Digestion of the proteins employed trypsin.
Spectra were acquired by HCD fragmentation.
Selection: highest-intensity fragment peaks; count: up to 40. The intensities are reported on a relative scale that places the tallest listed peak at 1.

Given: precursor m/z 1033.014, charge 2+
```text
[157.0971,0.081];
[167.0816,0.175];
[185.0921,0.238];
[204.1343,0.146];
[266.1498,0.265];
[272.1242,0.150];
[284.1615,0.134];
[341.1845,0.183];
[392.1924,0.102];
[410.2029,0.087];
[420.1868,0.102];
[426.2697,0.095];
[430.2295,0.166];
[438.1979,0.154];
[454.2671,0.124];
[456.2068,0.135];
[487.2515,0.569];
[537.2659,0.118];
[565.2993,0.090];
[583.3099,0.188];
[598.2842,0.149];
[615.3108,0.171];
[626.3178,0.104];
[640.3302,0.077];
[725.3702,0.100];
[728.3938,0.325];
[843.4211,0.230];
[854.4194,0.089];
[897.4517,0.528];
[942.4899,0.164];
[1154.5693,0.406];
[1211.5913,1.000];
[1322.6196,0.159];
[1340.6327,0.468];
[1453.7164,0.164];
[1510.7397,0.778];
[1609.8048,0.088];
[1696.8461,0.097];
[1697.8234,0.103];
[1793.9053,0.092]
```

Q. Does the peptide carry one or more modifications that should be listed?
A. No reportable modification.

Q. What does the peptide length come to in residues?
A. Residue count: 21.

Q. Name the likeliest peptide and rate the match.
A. GDVPSVGLEGPDVDLQGPEGK
Conf.: very high, 99%

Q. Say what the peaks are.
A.
m/z 157.0971: VG internal
m/z 167.0816: PS-H2O internal
m/z 185.0921: PS internal
m/z 204.1343: y2
m/z 266.1498: VPS-H2O internal
m/z 272.1242: b3
m/z 284.1615: VPS internal
m/z 341.1845: PSVG internal
m/z 430.2295: y4
m/z 438.1979: b5-H2O
m/z 454.2671: PSVGL internal
m/z 456.2068: b5
m/z 487.2515: y5
m/z 537.2659: b6-H2O
m/z 583.3099: PSVGLE internal
m/z 598.2842: y6-NH3
m/z 615.3108: y6
m/z 728.3938: y7
m/z 843.4211: y8
m/z 854.4194: b9
m/z 897.4517: y18²⁺
m/z 942.4899: y9
m/z 1154.5693: y11
m/z 1211.5913: y12
m/z 1322.6196: y13-H2O
m/z 1340.6327: y13
m/z 1453.7164: y14
m/z 1510.7397: y15
m/z 1609.8048: y16
m/z 1696.8461: y17
m/z 1793.9053: y18

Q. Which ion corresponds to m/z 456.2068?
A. Assignment for m/z 456.2068: b5, i.e. the first 5 residues (GDVPS), charge 1+.

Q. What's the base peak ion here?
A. m/z 1211.5913 is y12: the last 12 residues (GPDVDLQGPEGK), charge 1+.

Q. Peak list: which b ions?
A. b3, b5 and b9.